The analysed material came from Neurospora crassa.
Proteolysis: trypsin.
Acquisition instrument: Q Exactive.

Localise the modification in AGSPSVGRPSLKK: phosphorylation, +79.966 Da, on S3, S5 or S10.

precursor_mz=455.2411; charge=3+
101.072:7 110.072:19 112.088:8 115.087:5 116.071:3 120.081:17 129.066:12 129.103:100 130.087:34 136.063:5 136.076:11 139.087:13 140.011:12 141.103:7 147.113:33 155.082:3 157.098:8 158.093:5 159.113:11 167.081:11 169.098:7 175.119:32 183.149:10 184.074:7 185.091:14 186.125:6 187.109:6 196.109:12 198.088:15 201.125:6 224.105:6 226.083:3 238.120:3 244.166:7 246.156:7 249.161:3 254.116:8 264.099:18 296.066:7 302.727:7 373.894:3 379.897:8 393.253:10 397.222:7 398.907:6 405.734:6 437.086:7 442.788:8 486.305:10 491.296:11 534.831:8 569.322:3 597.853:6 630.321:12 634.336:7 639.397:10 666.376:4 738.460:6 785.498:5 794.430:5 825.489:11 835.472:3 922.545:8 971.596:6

The modification is assigned to S3: AGS[Phospho]PSVGRPSLKK. b3 at 296.066, y9^2 at 486.305 and y10^2 at 534.831 can be matched with the modification on S3, but not with it on S5. ion(s): y7^2 at 393.253, y9^2 at 486.305 and y10^2 at 534.831 | fits: S3 | does not fit: S10.

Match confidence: very strong
Peak assignments: 147.11 y1 +K, 785.50 y7, 393.25 y7^2, 442.79 y8^2 +V, 971.60 y9 +S, 486.31 y9^2, 534.83 y10^2 +P, 129.07 b2 +AG, 296.07 b3 +S[Phospho], 129.10 y1-H2O, 130.09 y1-NH3, 597.85 y12-H3PO4^2, 198.09 b3-H3PO4, 101.07 a2, 112.09 immonium R-NH3